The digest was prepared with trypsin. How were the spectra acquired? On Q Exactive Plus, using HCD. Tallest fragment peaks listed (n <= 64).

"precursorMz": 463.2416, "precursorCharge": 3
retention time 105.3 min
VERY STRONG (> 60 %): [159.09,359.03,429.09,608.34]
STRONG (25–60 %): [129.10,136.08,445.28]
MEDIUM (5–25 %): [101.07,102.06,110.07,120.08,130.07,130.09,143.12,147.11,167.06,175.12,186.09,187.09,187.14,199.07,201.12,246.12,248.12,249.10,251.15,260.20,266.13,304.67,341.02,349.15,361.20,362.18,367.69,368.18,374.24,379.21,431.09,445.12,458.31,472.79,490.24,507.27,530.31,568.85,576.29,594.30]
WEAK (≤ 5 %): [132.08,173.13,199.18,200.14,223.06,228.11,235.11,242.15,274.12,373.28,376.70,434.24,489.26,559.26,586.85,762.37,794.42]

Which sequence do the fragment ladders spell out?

With a charge of 3+, the precursor at m/z 463.2416 amounts to 1386.703 Da as a neutral molecule.

The y ions, taken from the C-terminus, build up from water plus a proton (19.018):
y1 147.11: +128.09 = K
y2 260.20: +113.09 = L/I
y3 374.24: +114.04 = N
y4 445.28: +71.04 = A
y5 608.34: +163.06 = Y
y6 794.42: +186.08 = W
MH+ exceeds the last y ion by 593.29, corresponding to a stretch that the mass alone does not identify

The b ladder begins at 1.007 (a proton) and is read from the N-terminus:
b2 266.13: +265.12 = possibly H + Q (order not shown)
b3 379.21: +113.08 = L/I
b4 507.27: +128.06 = Q
b5 594.30: +87.03 = S

From these steps alone: [gap 265.12]LQSWYANLK. Any L could be I.

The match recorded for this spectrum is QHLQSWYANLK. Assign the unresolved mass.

265.12 Da is QH, whose residues add up to 265.117.
Whole peptide: calculated 1386.704 Da, measured 1386.703.

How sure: near certain
Interpreted peaks: 101.07 = a1, 110.07 = immonium H, 129.10 = y1-H2O, 130.09 = y1-NH3, 136.08 = immonium Y, 147.11 = y1, 159.09 = immonium W, 186.09 = int AN, 235.11 = int YA, 242.15 = int LQ, 246.12 = int SW-CO, 248.12 = b2-H2O, 249.10 = b2-NH3, 251.15 = int HL, 260.20 = y2, 266.13 = b2, 274.12 = int SW, 304.67 = y5^2+, 349.15 = int YAN, 361.20 = b3-H2O, 362.18 = b3-NH3, 374.24 = y3, 379.21 = b3, 445.28 = y4, 489.26 = b4-H2O, 490.24 = b4-NH3, 507.27 = b4, 576.29 = b5-H2O, 594.30 = b5, 608.34 = y5, 762.37 = b6-H2O, 794.42 = y6